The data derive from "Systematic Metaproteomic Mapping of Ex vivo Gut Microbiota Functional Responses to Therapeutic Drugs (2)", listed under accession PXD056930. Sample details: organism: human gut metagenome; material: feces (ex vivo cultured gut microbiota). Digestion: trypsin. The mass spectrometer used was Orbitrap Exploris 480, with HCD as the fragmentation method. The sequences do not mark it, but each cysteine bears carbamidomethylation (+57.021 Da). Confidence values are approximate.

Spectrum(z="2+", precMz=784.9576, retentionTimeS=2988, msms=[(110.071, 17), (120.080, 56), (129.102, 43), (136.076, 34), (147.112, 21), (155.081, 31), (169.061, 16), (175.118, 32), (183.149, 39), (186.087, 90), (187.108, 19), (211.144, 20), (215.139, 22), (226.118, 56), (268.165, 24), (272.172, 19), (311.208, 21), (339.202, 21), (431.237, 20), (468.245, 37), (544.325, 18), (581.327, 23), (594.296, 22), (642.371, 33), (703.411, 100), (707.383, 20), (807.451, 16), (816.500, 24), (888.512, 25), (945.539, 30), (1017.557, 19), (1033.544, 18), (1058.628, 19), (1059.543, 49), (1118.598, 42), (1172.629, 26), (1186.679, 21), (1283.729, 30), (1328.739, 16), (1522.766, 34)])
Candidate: VSVPGALEIPFALQK
Estimated confidence: 0.99
Modifications: none
Formula: C74H121N17O20
Calculated monoisotopic mass: 1567.8974 Da
Share of listed intensity explained: 46%
Bonds covered: 8 of 14
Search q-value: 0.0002
Observed mass: 1567.901 Da
Explained peaks:
mz,ion
147.112,y1 +K
703.411,y6
816.500,y7 +I
945.539,y8 +E
1058.628,y9 +L
1186.679,y11 +GA
1283.729,y12 +P
642.371,y12^2
187.108,b2 +VS
129.102,y1-18
268.165,b3-18
226.118,int. PGA
339.202,int. PGAL
468.245,int. PGALE
581.327,int. PGALEI
120.080,F immonium